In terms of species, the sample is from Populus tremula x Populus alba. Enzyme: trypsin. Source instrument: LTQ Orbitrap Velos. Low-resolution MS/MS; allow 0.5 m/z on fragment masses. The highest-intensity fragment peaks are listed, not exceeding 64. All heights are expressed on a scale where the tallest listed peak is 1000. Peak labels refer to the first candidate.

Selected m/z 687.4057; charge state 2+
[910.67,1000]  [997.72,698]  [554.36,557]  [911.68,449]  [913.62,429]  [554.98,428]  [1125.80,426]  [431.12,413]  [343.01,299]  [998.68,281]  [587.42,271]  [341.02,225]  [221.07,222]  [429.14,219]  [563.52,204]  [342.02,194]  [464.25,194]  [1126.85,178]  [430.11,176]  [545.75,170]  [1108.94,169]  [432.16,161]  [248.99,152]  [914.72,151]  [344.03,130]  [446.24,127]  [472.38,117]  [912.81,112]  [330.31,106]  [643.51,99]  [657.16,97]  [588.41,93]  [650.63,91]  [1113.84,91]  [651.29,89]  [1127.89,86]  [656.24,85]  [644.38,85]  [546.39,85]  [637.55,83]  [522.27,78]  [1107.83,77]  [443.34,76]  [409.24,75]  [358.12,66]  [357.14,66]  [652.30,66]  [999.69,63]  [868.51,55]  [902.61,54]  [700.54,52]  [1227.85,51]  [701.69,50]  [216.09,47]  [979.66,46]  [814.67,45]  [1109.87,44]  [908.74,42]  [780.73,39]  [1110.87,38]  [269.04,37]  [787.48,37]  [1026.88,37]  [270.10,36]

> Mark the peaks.
- 472.38: y4
- 587.42: y5 +D
- 700.54: y6 +I
- 910.67: y8 +PL
- 997.72: y9 +S
- 1125.80: y10 +Q
- 563.52: y10^2+
- 464.25: b4
- 787.48: b7 +PLI
- 902.61: b8 +D
- 1227.85: b11 +LLV
- 979.66: y9-H2O
- 1107.83: y10-H2O
- 554.36: y10-H2O^2+
- 446.24: b4-H2O
- 221.07: a2
- 588.41: y5 13C
- 911.68: y8 13C
- 998.68: y9 13C
- 1126.85: y10 13C

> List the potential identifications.
TFQSPLIDLLVK
Confidence: confident

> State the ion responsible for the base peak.
Ion y8 is the peak at m/z 910.67: the last 8 residues (PLIDLLVK), charge 1+.